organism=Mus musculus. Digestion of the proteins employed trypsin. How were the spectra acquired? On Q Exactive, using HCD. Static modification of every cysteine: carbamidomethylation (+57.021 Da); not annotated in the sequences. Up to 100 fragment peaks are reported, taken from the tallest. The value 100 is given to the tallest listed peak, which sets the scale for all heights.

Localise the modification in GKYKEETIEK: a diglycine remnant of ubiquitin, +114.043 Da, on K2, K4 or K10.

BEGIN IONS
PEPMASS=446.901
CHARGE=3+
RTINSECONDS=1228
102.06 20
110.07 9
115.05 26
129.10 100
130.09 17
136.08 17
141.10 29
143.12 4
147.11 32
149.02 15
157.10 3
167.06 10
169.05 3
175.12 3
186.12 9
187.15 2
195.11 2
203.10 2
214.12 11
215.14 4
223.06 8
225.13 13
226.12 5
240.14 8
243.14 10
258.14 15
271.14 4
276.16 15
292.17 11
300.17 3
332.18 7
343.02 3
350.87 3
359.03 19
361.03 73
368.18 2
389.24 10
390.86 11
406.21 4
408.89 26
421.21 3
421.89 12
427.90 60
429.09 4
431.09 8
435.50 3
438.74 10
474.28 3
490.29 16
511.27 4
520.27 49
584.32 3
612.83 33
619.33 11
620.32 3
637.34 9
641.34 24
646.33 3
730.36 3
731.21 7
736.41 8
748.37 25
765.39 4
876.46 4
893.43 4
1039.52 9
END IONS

For y7^2 at 438.74, y8^2 at 520.27 and y8 at 1039.52, K2 gives a match and placement on K4 gives none. Ion(s) y1 at 147.11, y8^2 at 520.27 and y6 at 748.37: match for K2, no match for K10. GK[GG]YKEETIEK, modified at K2.

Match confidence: confident, 99%
Annotation:
ion	m/z
Imm-E	102.06
y1-H2O	129.10
y1-NH3	130.09
Imm-Y	136.08
y1	147.11
y2-H2O	258.14
y2	276.16
b2	300.17
y3	389.24
internal YKE	421.21
y9^3	427.90
y7^2	438.74
y4	490.29
y8-H2O^2	511.27
y8^2	520.27
y5	619.33
y9^2	641.34
y6-H2O	730.36
y6	748.37
y7	876.46
y8	1039.52